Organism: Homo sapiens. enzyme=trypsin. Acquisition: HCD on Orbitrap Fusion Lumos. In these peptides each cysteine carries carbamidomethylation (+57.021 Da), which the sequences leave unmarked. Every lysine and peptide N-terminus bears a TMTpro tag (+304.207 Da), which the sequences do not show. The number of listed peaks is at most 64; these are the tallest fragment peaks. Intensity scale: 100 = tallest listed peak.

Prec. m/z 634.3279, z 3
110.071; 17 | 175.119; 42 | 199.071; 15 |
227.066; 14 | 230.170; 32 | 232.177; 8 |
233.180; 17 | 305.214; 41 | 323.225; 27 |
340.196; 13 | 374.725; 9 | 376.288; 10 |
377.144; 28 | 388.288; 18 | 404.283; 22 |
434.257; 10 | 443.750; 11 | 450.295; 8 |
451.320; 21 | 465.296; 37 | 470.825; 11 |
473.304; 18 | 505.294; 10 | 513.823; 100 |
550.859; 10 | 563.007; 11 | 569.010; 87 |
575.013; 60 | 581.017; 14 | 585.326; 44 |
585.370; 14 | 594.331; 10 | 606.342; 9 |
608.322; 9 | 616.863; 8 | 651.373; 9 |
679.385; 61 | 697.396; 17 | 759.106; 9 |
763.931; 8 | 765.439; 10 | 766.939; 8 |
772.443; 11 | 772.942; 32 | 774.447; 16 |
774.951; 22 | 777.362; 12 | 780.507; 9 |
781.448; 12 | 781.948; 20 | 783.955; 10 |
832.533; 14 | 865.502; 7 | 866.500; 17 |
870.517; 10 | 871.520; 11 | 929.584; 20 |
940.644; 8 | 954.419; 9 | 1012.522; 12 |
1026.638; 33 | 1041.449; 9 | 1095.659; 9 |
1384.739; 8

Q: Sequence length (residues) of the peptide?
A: A total of 10 residues.

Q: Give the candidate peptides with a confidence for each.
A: VS[Phospho]HS[Phospho]PPPKQR
Match probability: 99%

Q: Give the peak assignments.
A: 110.071 = imm H, 175.119 = y1, 305.214 = tag ion, 376.288 = a1, 404.283 = b1, 465.296 = y5 2+, 473.304 = b2-H3PO4, 513.823 = y6 2+, 616.863 = y8-H3PO4 2+, 777.362 = b4-H3PO4, 832.533 = y4, 929.584 = y5, 1026.638 = y6, 1095.659 = y7-H3PO4

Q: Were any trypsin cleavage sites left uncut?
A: 1, located after K8.